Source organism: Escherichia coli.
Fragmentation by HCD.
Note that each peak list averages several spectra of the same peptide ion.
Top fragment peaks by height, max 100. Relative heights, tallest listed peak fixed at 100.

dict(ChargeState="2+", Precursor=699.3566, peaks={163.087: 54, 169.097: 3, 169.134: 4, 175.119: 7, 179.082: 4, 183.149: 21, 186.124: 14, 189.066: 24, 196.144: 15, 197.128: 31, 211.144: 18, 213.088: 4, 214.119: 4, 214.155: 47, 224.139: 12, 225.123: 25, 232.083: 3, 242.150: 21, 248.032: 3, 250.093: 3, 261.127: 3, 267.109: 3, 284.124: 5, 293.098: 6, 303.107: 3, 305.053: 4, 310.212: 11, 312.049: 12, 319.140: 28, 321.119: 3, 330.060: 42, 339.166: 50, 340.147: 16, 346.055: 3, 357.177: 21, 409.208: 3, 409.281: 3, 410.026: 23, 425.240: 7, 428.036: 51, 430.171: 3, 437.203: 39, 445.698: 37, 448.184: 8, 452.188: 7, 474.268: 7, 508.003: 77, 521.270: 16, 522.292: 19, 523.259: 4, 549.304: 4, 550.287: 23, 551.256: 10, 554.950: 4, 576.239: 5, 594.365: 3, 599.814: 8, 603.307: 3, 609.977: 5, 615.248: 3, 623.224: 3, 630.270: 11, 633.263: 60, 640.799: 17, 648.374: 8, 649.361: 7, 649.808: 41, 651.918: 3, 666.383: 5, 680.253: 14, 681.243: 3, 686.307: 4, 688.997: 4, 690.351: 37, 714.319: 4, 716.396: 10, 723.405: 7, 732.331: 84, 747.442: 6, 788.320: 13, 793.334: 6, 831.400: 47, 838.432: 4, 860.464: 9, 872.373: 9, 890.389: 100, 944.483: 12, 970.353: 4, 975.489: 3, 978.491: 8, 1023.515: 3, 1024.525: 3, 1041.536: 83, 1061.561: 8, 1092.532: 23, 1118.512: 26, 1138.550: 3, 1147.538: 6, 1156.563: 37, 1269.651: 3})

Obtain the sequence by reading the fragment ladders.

The precursor sits at m/z 699.3566 with charge 2+, so the neutral mass is 1396.699 Da.

For the y series, read from the C-terminus and start from water plus a proton (19.018):
y2 319.140: +300.122 = possibly H + Y, or N + W (order not shown)
y3 448.184: +129.044 = E
y4 576.239: +128.055 = Q
y5 633.263: +57.024 = G
y6 732.331: +99.068 = V
y7 831.400: +99.069 = V
y8 944.483: +113.083 = L/I
y9 1041.536: +97.053 = P
y10 1156.563: +115.027 = D
y11 1269.651: +113.088 = L/I
Mass difference, last y ion to MH+: 128.05 = Q

b ladder, read from the N-terminal end, beginning with a proton (1.007):
b2 242.150: +241.143 = possibly L/I + Q (order not shown)
b3 357.177: +115.027 = D
b 666.383: +309.206 = an unassigned stretch

Reading, N- to C-terminus: QLDPLVVGQE[300.122] (unresolved stretches are given as masses). Mass does not tell L from I, so L stands for either.

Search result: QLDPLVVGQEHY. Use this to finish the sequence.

- HY: calculated 300.122, observed 300.122
Calculated mass 1396.699 Da; observed 1396.699 Da.

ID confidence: 99%
Explained peaks:
| m/z | ion |
|---|---|
| 183.149 | internal-PL-CO |
| 211.144 | internal-PL |
| 213.088 | internal-DP |
| 214.155 | a2+ |
| 224.139 | b2-H2O+ |
| 225.123 | b2-NH3+ |
| 242.150 | b2+ |
| 267.109 | internal-EH |
| 310.212 | internal-PLV |
| 319.140 | y2+ |
| 339.166 | b3-H2O+ |
| 340.147 | b3-NH3+ |
| 357.177 | b3+ |
| 409.281 | internal-PLVV |
| 425.240 | internal-DPLV |
| 430.171 | y3-H2O+ |
| 437.203 | b4-NH3+ |
| 448.184 | y3+ |
| 452.188 | internal-GQEH |
| 521.270 | y9++ |
| 549.304 | b5-H2O+ |
| 550.287 | b5-NH3+ |
| 576.239 | y4+ |
| 594.365 | internal-PLVVGQ |
| 599.814 | b11-H2O++ |
| 615.248 | y5-H2O+ |
| 633.263 | y5+ |
| 648.374 | b6-H2O+ |
| 649.361 | b6-NH3+ |
| 666.383 | b6+ |
| 690.351 | parent-H2O++ |
| 714.319 | y6-H2O+ |
| 732.331 | y6+ |
| 747.442 | b7-H2O+ |
| 831.400 | y7+ |
| 944.483 | y8+ |
| 1041.536 | y9+ |
| 1061.561 | b10-H2O+ |
| 1138.550 | y10-H2O+ |
| 1156.563 | y10+ |
| 1269.651 | y11+ |